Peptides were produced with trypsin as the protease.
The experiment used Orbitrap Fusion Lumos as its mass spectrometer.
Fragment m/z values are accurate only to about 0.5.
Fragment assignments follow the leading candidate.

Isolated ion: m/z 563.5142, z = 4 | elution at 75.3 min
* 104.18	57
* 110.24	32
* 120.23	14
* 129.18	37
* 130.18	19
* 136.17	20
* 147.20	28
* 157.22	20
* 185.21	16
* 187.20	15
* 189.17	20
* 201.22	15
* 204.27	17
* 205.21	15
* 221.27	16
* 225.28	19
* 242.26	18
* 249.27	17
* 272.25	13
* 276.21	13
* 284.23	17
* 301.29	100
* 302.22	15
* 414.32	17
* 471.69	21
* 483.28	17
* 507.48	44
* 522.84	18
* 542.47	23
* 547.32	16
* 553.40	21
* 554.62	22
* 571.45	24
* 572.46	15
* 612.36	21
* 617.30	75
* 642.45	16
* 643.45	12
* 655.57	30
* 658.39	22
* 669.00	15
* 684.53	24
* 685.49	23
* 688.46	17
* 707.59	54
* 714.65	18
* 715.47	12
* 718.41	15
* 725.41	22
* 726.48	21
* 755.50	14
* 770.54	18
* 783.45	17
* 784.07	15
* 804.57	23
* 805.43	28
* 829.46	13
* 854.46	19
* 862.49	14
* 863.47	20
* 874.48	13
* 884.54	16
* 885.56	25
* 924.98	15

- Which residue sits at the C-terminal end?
  Lysine (K).

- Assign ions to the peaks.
  104.18 → Imm-M
110.24 → Imm-H
129.18 → y1-H2O
136.17 → Imm-Y
147.20 → y1
187.20 → y2-NH3
189.17 → b2
204.27 → y2
284.23 → y3-NH3
301.29 → y3
414.32 → y4
507.48 → y9^2+
617.30 → y15^3+
642.45 → y6
655.57 → b11^2+ or y16^3+
707.59 → y18^3+
783.45 → y13^2+
924.98 → y15^2+

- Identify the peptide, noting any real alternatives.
    MGVDPWHNWDAHYEVLPGK: 0.99

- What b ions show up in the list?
  b2.

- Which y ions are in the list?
  y1, y2, y3, y4, y6, y9, y13, y15 and y18.